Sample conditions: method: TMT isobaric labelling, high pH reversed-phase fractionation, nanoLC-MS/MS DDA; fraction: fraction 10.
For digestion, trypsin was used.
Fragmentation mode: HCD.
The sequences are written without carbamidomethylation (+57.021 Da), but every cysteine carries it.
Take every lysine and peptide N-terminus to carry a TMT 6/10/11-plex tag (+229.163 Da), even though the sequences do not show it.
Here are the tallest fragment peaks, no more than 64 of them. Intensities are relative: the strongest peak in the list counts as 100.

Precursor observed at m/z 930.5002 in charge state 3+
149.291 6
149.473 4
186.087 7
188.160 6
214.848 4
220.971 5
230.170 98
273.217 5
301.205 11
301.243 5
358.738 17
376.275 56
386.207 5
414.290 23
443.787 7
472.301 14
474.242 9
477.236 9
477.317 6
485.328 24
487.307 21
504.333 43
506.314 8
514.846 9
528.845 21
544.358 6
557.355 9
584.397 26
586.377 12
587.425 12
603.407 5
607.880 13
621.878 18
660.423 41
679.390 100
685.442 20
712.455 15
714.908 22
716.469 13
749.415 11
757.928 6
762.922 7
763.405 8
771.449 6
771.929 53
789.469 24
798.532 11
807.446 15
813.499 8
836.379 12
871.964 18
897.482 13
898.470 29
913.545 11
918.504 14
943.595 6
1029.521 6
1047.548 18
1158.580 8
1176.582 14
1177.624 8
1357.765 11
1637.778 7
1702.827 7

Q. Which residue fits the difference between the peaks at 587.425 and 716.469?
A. The two peaks differ by 129.044; this matches glutamate (E), residue mass 129.043.

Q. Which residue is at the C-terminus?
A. K = lysine.

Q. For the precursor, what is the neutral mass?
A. 2788.479 Da = 3 × (m/z − 1.00728).

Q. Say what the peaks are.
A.
376.275: y1
504.333: y2
603.407: y3
660.423: y4
789.469: y5
918.504: y6
1047.548: y7
1176.582: y8
587.425: b1
716.469: b2
358.738: b2++
443.787: b4++
943.595: b5
472.301: b5++
528.845: b6++
557.355: b7++
621.878: b8++
1357.765: b9
679.390: b9++
714.908: b10++
771.929: b11++
807.446: b12++
871.964: b13++
487.307: y2-NH3
586.377: y3-NH3
771.449: y5-H2O
1158.580: y8-H2O
762.922: b11-H2O++
763.405: b11-NH3++
186.087: internal AN
230.170: cleaved tag

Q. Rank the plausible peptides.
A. KELGGLGEDANAEEEEGVQK (confidence 99%)